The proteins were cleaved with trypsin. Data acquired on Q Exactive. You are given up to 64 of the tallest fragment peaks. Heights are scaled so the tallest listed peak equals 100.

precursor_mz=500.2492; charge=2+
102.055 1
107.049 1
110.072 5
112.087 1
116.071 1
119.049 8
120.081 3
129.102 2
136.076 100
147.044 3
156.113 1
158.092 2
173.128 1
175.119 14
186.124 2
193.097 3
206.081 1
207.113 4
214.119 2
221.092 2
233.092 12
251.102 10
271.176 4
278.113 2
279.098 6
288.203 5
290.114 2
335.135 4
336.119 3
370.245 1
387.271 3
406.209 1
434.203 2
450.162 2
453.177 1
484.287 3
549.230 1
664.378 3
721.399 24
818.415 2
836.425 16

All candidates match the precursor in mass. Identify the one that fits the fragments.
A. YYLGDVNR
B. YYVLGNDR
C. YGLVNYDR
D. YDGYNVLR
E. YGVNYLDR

D; YDGYNVLR.

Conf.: 0.99
Interpreted peaks:
| m/z | ion |
|---|---|
| 112.09 | imm R-NH3 |
| 136.08 | imm Y |
| 158.09 | y1-NH3 |
| 175.12 | y1 |
| 186.12 | int. NV-CO |
| 193.10 | int. GY-CO |
| 214.12 | int. NV |
| 221.09 | int. GY |
| 251.10 | a2 |
| 271.18 | y2-NH3 |
| 278.11 | int. YN |
| 279.10 | b2 |
| 288.20 | y2 |
| 335.14 | int. GYN |
| 336.12 | b3 |
| 370.25 | y3-NH3 |
| 387.27 | y3 |
| 434.20 | int. GYNV |
| 450.16 | int. DGYN |
| 484.29 | y4-NH3 |
| 664.38 | y5 |
| 721.40 | y6 |
| 818.42 | y7-H2O |
| 836.43 | y7 |